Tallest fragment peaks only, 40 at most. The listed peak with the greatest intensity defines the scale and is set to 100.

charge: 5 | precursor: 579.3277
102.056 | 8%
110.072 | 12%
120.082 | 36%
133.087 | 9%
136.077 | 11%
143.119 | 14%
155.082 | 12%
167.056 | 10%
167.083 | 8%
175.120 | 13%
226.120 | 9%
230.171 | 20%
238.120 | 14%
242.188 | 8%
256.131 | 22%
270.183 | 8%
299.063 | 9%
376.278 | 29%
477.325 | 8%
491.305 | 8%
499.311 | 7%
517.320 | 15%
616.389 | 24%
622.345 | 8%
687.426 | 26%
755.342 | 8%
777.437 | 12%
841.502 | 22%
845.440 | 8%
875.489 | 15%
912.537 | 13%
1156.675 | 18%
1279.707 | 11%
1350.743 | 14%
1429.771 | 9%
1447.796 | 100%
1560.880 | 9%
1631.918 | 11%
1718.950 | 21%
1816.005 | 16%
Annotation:
ion	m/z
y1	175.120
y7	777.437
y11	1279.707
y12	1350.743
y13	1447.796
y14	1560.880
y15	1631.918
y16	1718.950
y17	1816.005
b3	517.320
b4	616.389
b5	687.426
b3-H2O	499.311
b7-H2O	841.502
b8-H2O	912.537
internal PSA-H2O	238.120
internal PSA	256.131
Imm-H	110.072
Imm-F	120.082
whole tag	230.171
Ranked matches:
  [TMT6plex]-SVTVAATAFPSALPAAQFRPHGLTPR, 90%
Modifications: a TMT 6/10/11-plex tag on the N-terminus
Elemental formula: C129[13C]4H211N36[15N]O35
Monoisotopic mass: 2891.5973 Da
Error: +1.7 ppm
Backbone bonds with an ion: 12 of 25
Protein: Beta protein (H16_A0011, Q0KFQ8)
Measured neutral mass: 2891.602 Da

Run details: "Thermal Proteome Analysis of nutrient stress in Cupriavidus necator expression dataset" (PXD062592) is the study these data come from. The biological material was derived from Cupriavidus necator H16. Recorded for this sample: strain: H16; material: cells. The digesting enzyme was trypsin. For these measurements the instrument was Q Exactive. These are deconvoluted peaks, so an ion of higher charge, the precursor included, can appear at its 1+ m/z.